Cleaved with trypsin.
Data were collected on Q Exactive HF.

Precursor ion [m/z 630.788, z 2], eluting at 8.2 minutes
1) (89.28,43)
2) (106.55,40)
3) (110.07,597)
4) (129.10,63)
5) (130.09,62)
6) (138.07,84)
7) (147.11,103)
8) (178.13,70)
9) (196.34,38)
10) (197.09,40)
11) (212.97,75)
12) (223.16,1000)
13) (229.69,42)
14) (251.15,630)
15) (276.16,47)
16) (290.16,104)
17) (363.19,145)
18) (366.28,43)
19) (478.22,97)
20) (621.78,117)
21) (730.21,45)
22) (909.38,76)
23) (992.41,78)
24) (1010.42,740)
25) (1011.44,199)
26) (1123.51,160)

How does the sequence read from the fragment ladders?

The precursor has m/z 630.788 and charge 2+, which gives a neutral mass of 1259.561 Da.

y ions in order from the C-terminus, measured from water plus a proton (19.018):
y1 147.11: +128.09 = K
y2 276.16: +129.05 = E
y3 363.19: +87.03 = S
y4 478.22: +115.03 = D
y? 909.38: +431.16 = a stretch that the mass alone does not identify
y? 1010.42: +101.04 = T
y? 1123.51: +113.09 = L/I
From: last y ion; to: whole peptide (MH+); difference: 137.06 = H

Together the steps give HLT{431.16}DSEK, with each open stretch written as its mass. L is written for L/I.

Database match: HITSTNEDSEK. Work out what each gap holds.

431.16 Da is STNE, whose residues add up to 431.165.
Peptide mass: 1259.563 Da (calculated).

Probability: 0.99
Peak labels:
y1	147.11
y2	276.16
y3	363.19
y4	478.22
y8	909.38
y9	1010.42
y10	1123.51
b2	251.15
y1-H2O	129.10
y1-NH3	130.09
y9-H2O	992.41
a2	223.16
precursor-H2O++	621.78
immonium H	110.07